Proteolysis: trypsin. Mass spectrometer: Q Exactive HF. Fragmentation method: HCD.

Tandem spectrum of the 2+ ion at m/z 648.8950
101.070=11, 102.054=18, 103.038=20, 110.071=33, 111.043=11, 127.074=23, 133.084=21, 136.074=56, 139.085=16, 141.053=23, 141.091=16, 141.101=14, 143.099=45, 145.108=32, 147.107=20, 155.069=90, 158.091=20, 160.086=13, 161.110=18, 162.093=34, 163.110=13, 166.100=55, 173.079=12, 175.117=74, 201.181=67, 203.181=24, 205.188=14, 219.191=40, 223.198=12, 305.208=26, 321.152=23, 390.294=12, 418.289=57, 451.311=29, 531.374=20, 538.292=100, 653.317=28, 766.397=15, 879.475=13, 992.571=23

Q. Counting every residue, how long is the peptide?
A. Its length is 8 residues.

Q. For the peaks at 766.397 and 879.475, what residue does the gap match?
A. The gap amounts to 113.078; the matching residue is leucine or isoleucine (L/I) at residue mass 113.084.

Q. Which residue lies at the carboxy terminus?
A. Arginine, symbol R.

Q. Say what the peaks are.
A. Imm-Y 136.074, y1-NH3 158.091, y1 175.117, tag ion 305.208, a1 390.294, b1 418.289, b2 531.374, y4 538.292, y5 653.317, y6 766.397, y7 879.475

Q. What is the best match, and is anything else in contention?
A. [iTRAQ8plex]-LLIDSYLR (confident)

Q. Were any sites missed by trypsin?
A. None.

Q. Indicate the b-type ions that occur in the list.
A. b1 and b2.